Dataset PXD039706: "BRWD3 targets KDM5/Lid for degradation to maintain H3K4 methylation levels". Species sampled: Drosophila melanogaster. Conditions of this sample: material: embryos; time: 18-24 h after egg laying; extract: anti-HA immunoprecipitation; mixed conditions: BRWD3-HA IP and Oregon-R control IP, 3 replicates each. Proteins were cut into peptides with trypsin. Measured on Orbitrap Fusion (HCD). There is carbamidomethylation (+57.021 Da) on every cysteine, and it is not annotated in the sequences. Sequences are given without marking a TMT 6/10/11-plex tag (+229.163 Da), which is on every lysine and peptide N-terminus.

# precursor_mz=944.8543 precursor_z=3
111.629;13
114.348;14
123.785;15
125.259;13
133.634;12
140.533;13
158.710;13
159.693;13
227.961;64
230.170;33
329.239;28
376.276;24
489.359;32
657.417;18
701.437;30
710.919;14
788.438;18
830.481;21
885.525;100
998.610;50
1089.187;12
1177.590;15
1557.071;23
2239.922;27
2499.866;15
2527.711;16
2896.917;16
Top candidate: VISQLDLPHSQQQALDEPDLK, probability 0.90
Modifications: only the fixed ones | Elemental formula: C119[13C]8H208N30[15N]2O40 | Calculated mass: 2831.5435 Da | Error: -0.8 ppm | Backbone bonds with an ion: 9 of 20 | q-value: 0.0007 | Protein: Exocyst complex component 1 (Sec3, Q9VVG4) | Location: 293-313 | Precursor neutral mass: 2831.541 Da | Residues whose order the peaks leave open: I2-Q4, L5-D6, P8-Q12, Q13-D16, P18-D19
Fragment assignments: 230.170 -> intact tag; 329.239 -> b(1); 376.276 -> y(1); 489.359 -> y(2); 657.417 -> b(4); 701.437 -> y(4); 788.438 -> b(12) 2+; 830.481 -> y(5); 885.525 -> b(6); 998.610 -> b(7)